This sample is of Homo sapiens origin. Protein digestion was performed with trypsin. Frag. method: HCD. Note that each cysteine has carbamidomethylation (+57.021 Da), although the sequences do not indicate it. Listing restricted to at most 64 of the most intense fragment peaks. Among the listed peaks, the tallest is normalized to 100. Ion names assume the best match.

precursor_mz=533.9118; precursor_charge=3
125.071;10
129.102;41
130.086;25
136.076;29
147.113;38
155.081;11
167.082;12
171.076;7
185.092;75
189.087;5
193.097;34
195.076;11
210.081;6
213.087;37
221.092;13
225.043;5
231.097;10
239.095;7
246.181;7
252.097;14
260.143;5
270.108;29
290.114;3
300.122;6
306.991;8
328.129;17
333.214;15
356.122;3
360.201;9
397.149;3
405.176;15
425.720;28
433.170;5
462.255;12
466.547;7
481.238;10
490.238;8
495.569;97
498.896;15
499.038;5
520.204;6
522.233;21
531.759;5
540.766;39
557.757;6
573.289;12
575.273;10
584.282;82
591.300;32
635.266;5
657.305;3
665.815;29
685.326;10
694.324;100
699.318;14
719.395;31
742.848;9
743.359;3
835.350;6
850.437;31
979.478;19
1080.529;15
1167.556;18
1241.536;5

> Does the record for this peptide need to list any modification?
Modifications to report: none.

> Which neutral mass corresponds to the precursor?
From (m/z − 1.00728) × 3 we get 1598.714 Da.

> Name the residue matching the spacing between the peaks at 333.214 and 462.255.
The gap equals 129.041 and corresponds to glutamate (E), which has a residue mass of 129.043.

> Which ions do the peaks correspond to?
147.113: y1 +K, 246.181: y2 +V, 333.214: y3 +S, 462.255: y4 +E, 591.300: y5 +E, 719.395: y6 +K, 360.201: y6^2+, 850.437: y7 +M, 425.720: y7^2+, 979.478: y8 +E, 490.238: y8^2+, 1080.529: y9 +T, 540.766: y9^2+, 1167.556: y10 +S, 584.282: y10^2+, 665.815: y11^2+ +Y, 694.324: y12^2+ +G, 742.848: y13^2+ +P, 495.569: y13^3+, 213.087: b2 +DP, 270.108: b3 +G, 433.170: b4 +Y, 520.204: b5 +S, 129.102: y1-18, 130.086: y1-17, 573.289: y5-18, 481.238: y8-18^2+, 531.759: y9-18^2+, 575.273: y10-18^2+, 657.305: y11-17^2+, 685.326: y12-18^2+, 195.076: b2-18, 252.097: b3-18, 185.092: a2, 405.176: a4, 155.081: internal PG, 171.076: internal ST-18, 189.087: internal ST, 193.097: internal GY-28, 221.092: internal GY, 231.097: internal TE, 260.143: internal MK, 635.266: internal PGYSTE, 136.076: imm Y

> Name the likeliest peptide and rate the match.
DPGYSTEMKEESVK - 0.99